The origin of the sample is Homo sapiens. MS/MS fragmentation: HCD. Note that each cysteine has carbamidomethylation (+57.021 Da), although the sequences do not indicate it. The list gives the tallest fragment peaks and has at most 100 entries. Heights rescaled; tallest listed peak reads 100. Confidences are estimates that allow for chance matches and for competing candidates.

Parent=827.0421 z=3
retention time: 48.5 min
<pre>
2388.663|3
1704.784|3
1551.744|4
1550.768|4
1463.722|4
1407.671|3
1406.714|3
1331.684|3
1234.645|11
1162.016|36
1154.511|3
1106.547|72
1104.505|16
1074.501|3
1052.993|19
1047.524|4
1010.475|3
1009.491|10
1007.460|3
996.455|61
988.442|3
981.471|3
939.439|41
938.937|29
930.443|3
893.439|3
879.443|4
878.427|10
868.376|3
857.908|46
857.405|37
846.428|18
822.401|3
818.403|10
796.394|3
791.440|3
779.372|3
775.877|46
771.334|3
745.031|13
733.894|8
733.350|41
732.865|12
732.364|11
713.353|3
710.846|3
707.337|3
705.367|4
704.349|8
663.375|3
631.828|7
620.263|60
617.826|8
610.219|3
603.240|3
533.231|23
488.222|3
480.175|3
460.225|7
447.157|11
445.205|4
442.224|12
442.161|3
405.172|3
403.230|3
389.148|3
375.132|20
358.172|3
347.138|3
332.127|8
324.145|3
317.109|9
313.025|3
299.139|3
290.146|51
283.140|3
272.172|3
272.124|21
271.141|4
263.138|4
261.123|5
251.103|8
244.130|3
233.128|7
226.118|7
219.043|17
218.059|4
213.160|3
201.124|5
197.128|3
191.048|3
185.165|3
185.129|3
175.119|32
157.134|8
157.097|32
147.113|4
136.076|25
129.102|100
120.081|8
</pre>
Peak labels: 175.12 [y(1) +R], 290.15 [y(2) +D], 405.17 [y(3) +D], 533.23 [y(5) +GA], 620.26 [y(6) +S], 733.35 [y(7) +I], 846.43 [y(8) +L], 1009.49 [y(9) +Y], 1106.55 [y(10) +P], 1234.65 [y(11) +K], 617.83 [y(11)++], 1406.71 [y(13) +GD], 1463.72 [y(14) +G], 732.36 [y(14)++], 1550.77 [y(15) +S], 775.88 [y(15)++], 857.41 [y(16)++ +Y], 938.94 [y(17)++ +Y], 996.46 [y(18)++ +D], 1052.99 [y(19)++ +I], 375.13 [b(3) +VN(deam)C], 488.22 [b(4) +I], 603.24 [b(5) +D], 930.44 [b(16)++], 358.17 [y(7)-H2O++], 1331.68 [y(12)-H2O], 347.14 [a(3)], 460.23 [a(4)], 201.12 [IS internal], 233.13 [PY-CO internal], 244.13 [DK internal], 251.10 [YS internal], 261.12 [PY internal], 317.11 [SGGD internal], 389.15 [N(deam)CI internal], 442.16 [DYY internal], 136.08 [imm(Y)], 732.87 [y(14)++ 13C], 857.91 [y(16)++ 13C], 939.44 [y(17)++ 13C]
ID: VN(deam)CIDYYSGGDKPYLISGADDR (99%)
Mods: deamidation on N2 | Molecular formula: C107H159N27O39S | Calculated mass: 2478.1009 Da | Mass error: +1.4 ppm | Explained intensity: 62% | Source protein: Coatomer subunit beta' (COPB2, P35606) | Residues: 188-209 | Observed mass: 2478.104 Da | Stretches of unproven order: V1-C3, G10-D11, G18-A19